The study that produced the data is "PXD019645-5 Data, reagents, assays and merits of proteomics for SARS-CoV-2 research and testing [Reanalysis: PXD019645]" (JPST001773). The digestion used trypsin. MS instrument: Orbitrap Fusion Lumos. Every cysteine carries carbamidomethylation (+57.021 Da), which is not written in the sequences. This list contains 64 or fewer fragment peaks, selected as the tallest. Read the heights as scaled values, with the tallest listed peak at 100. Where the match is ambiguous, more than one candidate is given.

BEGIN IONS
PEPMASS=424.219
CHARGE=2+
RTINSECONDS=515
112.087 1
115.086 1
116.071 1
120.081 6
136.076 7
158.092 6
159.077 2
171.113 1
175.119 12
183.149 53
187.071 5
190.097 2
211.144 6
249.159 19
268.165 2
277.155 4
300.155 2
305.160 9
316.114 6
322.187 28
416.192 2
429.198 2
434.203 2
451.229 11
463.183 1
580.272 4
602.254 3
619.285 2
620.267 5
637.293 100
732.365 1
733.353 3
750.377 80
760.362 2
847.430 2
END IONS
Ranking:
#1 PLGEEFR, probability 65%
#2 LPGEEFR, probability 10%
#3 anything else, probability 25%
Neutral mass: 846.423 Da
Marked peaks under the best match: 175.12 -> y(1) | 322.19 -> y(2) | 451.23 -> y(3) | 580.27 -> y(4) | 637.29 -> y(5) | 750.38 -> y(6) | 211.14 -> b(2) | 268.17 -> b(3) | 158.09 -> y(1)-NH3 | 305.16 -> y(2)-NH3 | 434.20 -> y(3)-NH3 | 619.29 -> y(5)-H2O | 620.27 -> y(5)-NH3 | 732.37 -> y(6)-H2O | 733.35 -> y(6)-NH3 | 183.15 -> a(2) | 847.43 -> prec | 159.08 -> int(GE-CO) | 171.11 -> int(LG) | 187.07 -> int(GE) | 300.16 -> int(LGE) | 316.11 -> int(GEE) | 429.20 -> int(LGEE) | 463.18 -> int(GEEF) | 112.09 -> imm(R-NH3) | 120.08 -> imm(F)